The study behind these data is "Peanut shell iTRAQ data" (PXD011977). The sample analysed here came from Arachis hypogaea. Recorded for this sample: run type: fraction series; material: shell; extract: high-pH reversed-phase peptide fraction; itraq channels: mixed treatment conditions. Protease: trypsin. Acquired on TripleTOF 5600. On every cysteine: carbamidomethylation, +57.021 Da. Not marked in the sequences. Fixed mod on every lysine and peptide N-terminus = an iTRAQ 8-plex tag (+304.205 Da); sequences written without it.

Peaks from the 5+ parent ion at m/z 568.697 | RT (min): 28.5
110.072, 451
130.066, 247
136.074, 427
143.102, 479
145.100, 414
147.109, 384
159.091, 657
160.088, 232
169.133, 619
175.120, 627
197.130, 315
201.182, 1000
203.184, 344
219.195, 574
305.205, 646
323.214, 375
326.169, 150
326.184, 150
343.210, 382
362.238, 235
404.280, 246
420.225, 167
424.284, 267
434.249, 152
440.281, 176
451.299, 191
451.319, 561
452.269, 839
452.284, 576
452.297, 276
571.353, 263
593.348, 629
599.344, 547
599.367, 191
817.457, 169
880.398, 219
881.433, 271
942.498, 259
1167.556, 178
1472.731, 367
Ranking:
- FFVGEPVWTPYNRPHDHLPAR: fairly high
Elemental formula: C127[13C]7H191N36[15N]O32 | Calculated mass: 2838.4661 Da | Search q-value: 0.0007 | Observed mass: 2838.449 Da | Order not shown by the fragments: V3-T9, P10-R13, P14-D16, H17-L18, P19-A20
Labelled peaks:
110.072: imm H
136.074: imm Y
159.091: imm W
175.120: y1
326.169: EPV internal
326.184: y3-NH3
343.210: y3
424.284: a1
452.284: b1
571.353: a2
593.348: y5
599.344: b2
942.498: y8
1472.731: y12